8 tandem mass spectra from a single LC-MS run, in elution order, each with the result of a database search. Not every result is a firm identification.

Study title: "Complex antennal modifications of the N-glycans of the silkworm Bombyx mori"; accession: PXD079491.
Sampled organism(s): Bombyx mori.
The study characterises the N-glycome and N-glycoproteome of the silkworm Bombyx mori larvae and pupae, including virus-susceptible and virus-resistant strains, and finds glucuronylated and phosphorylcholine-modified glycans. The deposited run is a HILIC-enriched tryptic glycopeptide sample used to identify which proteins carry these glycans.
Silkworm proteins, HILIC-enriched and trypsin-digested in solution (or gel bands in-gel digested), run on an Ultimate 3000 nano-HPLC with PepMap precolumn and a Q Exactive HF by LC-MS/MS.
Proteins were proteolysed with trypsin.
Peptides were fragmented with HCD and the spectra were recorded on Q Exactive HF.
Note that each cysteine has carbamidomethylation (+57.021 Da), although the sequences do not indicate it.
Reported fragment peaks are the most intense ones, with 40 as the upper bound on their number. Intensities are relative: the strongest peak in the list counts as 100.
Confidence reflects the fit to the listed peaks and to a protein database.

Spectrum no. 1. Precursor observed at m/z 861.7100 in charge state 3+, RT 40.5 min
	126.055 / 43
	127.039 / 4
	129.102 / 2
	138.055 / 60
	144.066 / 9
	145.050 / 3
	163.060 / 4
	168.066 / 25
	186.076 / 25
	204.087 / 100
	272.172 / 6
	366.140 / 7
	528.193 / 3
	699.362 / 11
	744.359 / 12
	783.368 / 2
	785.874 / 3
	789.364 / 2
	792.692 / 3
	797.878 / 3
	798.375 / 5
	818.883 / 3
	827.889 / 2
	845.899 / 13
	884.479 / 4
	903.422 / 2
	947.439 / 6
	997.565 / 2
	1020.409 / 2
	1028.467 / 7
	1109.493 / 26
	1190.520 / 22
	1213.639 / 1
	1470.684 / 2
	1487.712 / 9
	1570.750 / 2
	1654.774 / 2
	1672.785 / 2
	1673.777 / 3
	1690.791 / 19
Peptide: N[Glycan:HexNAc3Hex3]CSEIGKPVACPR
Certainty: high, 90%
Calculated monoisotopic mass: 2582.0987 Da
Bonds covered: 5 of 12
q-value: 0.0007
Protein: Zonadhesin-like (A0A8R2R4Q9)
Ions assigned: ox HexNAc at 204.087, ox HexNAc fragment at 138.055, Y4^2 at 1109.493, ox HexNAc-2H2O at 168.066, ox HexNAc-H2O at 186.076, Y5^2 at 1190.520, Y1 at 1690.791, Y1^2 at 845.899, Y0^2 at 744.359, y6 at 699.362, ox HexNAc fragment at 144.066, Y0 at 1487.712, Y3^2 at 1028.467, ox HexHexNAc at 366.140, Y2^2 at 947.439, y2 at 272.172, y8 at 884.479, ox Hex2HexNAc at 528.193, b7 at 789.364, y9 at 997.565, y11 at 1213.639

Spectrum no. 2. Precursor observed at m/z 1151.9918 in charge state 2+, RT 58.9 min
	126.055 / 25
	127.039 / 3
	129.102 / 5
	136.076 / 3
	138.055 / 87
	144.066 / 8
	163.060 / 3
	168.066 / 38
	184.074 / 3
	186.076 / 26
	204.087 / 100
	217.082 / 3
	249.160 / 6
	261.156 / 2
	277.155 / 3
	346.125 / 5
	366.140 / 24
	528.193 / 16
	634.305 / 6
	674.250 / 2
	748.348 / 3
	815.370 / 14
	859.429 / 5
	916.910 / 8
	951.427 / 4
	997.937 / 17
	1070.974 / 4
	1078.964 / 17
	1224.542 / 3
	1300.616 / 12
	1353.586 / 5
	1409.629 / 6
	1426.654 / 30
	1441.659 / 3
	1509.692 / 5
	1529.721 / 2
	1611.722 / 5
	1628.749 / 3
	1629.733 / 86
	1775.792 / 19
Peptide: YIECIN[Glycan:HexNAc2Hex2Fuc1]GTAEEK
Certainty: high, 90%
Calculated monoisotopic mass: 2301.9669 Da
Bonds covered: 4 of 11
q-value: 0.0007
Protein: Chitin-binding type-2 domain-containing protein (A0A8R2R3Z3)
Residues: 62-73
Ions assigned: ox HexNAc at 204.087, ox HexNAc fragment at 138.055, Y1 at 1629.733, ox HexNAc-2H2O at 168.066, Y0 at 1426.654, ox HexNAc-H2O at 186.076, ox HexHexNAc at 366.140, Y1+Fuc at 1775.792, Y4^2 at 1078.964, Y3^2 at 997.937, ox Hex2HexNAc at 528.193, Y1^2 at 815.370, Y2^2 at 916.910, ox HexNAc fragment at 144.066, a2 at 249.160, y6 at 634.305, y1-H2O at 129.102, b8 at 951.427, Y immonium at 136.076, b2 at 277.155, y7 at 748.348

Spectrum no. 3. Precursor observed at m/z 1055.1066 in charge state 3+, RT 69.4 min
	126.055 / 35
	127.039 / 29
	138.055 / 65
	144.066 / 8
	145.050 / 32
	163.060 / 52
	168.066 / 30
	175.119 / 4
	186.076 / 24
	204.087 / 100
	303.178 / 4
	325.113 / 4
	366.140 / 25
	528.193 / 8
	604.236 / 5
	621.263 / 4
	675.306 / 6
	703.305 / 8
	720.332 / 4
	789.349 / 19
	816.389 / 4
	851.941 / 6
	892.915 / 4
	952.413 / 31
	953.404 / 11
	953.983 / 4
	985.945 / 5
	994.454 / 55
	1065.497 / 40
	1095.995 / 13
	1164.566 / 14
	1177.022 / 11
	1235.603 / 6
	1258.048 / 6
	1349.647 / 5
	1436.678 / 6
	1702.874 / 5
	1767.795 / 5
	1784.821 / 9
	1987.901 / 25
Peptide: AN[Glycan:HexNAc2Hex6]YSNAVLYNNEEQR
Certainty: high, 90%
Calculated monoisotopic mass: 3162.2882 Da
Bonds covered: 10 of 14
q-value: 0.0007
Ions assigned: ox HexNAc at 204.087, ox HexNAc fragment at 138.055, Y1^2 at 994.454, y8 at 1065.497, y7 at 952.413, ox HexNAc-2H2O at 168.066, ox HexHexNAc at 366.140, Y1 at 1987.901, ox HexNAc-H2O at 186.076, y6 at 789.349, y9 at 1164.566, Y2^2 at 1095.995, Y3^2 at 1177.022, Y0 at 1784.821, ox HexNAc fragment at 144.066, ox Hex2HexNAc at 528.193, b7-NH3 at 703.305, y5 at 675.306, Y4^2 at 1258.048, y12 at 1436.678, y10 at 1235.603, y11 at 1349.647, b6-NH3 at 604.236, y1 at 175.119, b7 at 720.332, Y0^2 at 892.915, b8-NH3 at 816.389, b6 at 621.263, y2 at 303.178

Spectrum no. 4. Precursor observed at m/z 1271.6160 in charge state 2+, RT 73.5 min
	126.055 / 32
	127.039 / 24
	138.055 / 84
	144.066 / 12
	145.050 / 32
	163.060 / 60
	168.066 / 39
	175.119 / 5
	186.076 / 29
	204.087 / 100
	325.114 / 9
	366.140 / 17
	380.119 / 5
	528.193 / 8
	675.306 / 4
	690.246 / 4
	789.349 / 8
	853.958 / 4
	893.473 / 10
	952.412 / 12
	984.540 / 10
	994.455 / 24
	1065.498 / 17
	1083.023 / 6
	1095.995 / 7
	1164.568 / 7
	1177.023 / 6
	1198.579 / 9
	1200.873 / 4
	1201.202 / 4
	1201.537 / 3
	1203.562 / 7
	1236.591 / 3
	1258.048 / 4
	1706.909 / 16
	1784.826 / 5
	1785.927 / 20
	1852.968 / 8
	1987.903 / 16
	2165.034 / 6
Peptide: none found

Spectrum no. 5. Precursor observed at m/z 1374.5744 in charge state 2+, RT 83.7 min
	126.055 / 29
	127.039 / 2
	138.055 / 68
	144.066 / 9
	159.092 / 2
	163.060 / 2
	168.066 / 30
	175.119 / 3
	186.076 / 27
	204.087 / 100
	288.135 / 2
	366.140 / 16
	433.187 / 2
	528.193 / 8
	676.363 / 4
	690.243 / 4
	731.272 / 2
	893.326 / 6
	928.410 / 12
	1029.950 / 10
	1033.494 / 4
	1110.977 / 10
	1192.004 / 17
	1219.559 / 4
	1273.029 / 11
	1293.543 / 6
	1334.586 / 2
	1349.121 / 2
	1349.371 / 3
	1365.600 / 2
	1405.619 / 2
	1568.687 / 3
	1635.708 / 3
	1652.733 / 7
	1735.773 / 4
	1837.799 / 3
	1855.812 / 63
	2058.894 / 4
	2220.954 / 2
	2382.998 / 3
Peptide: none found

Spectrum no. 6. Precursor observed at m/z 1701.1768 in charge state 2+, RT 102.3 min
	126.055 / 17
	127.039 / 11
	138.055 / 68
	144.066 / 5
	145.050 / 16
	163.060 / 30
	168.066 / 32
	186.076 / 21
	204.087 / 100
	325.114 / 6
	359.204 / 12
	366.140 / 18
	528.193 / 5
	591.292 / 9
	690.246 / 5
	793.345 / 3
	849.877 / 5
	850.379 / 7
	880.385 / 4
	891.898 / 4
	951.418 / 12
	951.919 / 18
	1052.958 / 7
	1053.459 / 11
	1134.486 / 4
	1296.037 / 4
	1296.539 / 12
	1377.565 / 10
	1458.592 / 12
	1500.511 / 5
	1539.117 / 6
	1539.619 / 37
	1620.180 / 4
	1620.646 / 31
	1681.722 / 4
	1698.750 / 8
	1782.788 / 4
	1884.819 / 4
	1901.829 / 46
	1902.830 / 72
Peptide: IPTDMFN[Glycan:HexNAc2Hex8]SSDTMPSR
Certainty: high, 90%
Calculated monoisotopic mass: 3400.3202 Da
Bonds covered: 4 of 14
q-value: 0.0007
Ions assigned: ox HexNAc at 204.087, Y1+i at 1902.830, ox HexNAc fragment at 138.055, Y1 at 1901.829, ox HexNAc-2H2O at 168.066, ox HexNAc-H2O at 186.076, Y1^2+i at 951.919, ox HexHexNAc at 366.140, y3 at 359.204, Y1^2 at 951.418, Y5^2+i at 1296.539, Y2^2+i at 1053.459, y5 at 591.292, Y0 at 1698.750, Y0^2+i at 850.379, Y2^2 at 1052.958, ox HexNAc fragment at 144.066, ox Hex2HexNAc at 528.193, Y0^2 at 849.877, Y5^2 at 1296.037, y8 at 880.385, y7 at 793.345

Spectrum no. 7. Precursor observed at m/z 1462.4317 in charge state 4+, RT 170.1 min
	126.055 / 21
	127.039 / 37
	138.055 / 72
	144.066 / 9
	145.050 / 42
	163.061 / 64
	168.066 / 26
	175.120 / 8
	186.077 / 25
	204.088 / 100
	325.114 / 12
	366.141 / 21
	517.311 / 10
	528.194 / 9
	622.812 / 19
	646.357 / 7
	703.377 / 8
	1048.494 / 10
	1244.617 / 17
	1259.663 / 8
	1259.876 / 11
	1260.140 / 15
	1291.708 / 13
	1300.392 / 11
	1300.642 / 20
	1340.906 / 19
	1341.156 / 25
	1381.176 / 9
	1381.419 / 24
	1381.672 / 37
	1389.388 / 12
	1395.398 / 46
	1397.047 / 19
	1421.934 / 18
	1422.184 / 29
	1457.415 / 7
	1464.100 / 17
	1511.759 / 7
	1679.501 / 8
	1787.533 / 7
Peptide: unassigned

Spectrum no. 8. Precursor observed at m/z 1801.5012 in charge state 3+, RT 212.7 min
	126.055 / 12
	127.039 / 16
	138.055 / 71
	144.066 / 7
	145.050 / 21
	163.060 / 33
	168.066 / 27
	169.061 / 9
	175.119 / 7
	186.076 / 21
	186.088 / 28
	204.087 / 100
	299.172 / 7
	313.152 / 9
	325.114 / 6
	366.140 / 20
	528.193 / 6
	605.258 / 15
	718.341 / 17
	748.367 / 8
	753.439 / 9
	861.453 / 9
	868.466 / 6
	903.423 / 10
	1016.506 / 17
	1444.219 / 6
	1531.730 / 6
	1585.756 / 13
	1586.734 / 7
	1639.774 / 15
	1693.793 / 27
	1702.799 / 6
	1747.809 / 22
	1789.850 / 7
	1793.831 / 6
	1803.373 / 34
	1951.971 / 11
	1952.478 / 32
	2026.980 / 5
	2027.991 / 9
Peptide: unidentified